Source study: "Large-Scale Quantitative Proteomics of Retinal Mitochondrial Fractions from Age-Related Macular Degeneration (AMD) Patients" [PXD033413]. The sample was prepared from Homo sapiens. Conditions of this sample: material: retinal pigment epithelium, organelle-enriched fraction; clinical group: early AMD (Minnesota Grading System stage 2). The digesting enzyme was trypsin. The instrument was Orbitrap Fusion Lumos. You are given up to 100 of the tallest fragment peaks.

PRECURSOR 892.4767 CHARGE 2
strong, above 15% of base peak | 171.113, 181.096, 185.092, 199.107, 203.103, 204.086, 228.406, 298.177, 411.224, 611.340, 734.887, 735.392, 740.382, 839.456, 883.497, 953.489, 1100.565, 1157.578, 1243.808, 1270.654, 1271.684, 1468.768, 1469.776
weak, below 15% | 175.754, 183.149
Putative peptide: TTIPTIGFNVETVTYK - 99%
Mods: none
Elemental formula: C82H130N18O26
Mass error: -0.9 ppm
Matched intensity: 86%
Protein match: ADP-ribosylation factor-like protein 1 (ARL1, P40616)
Protein positions: 44-59
Taxon: Homo sapiens
Ion assignments: 411.224 -> y3+, 611.340 -> y5+, 740.382 -> y6+, 839.456 -> y7+, 953.489 -> y8+, 1100.565 -> y9+, 1157.578 -> y10+, 1270.654 -> y11+, 1468.768 -> y13+, 734.887 -> y13++, 203.103 -> b2+, 185.092 -> b2-H2O+, 298.177 -> b3-H2O+, 171.113 -> IG internal, 181.096 -> PT-H2O internal, 199.107 -> PT internal, 735.392 -> y13++ isotope, 1469.776 -> y13+ isotope